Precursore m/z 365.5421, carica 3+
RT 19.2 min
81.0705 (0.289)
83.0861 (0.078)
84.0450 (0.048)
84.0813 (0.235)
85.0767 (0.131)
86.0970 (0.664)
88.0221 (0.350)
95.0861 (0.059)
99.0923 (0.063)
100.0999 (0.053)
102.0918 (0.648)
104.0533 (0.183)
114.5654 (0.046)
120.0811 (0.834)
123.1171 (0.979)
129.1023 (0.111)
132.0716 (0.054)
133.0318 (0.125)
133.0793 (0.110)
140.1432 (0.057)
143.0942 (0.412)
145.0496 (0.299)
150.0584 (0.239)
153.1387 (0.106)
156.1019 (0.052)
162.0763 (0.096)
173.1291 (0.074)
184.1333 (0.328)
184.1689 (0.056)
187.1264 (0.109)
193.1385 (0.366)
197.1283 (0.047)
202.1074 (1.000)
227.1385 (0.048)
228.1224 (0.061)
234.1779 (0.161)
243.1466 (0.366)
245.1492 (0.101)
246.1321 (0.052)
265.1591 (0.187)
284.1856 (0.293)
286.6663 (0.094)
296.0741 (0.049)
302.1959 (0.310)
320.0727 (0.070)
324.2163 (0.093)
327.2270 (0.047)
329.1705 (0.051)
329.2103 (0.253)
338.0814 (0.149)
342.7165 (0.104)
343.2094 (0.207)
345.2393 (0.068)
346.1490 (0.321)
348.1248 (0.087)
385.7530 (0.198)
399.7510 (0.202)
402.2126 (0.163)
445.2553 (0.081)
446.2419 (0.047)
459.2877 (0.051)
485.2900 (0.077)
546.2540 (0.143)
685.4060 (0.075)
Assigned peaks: 150.0584: y1 +M, 286.6663: b5++, 685.4060: b6 +I, 343.2094: b6++, 399.7510: b7++ +L, 84.0813: immonium K-NH3, 86.0970: immonium L/I, 104.0533: immonium M, 120.0811: immonium F
Peptide: KICLNILFM
Posterior probability: 0.25
Not ruled out: another sequence or form 0.75

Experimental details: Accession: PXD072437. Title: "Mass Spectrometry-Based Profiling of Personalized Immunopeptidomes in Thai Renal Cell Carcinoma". Sample organism: Homo sapiens. Sample conditions: material: kidney tumour tissue; clinical group: renal cell carcinoma; extract: HLA class I immunopeptides (W6/32 immunoprecipitation); fraction: 6. Protease: none. Instrument of acquisition: Q Exactive HF.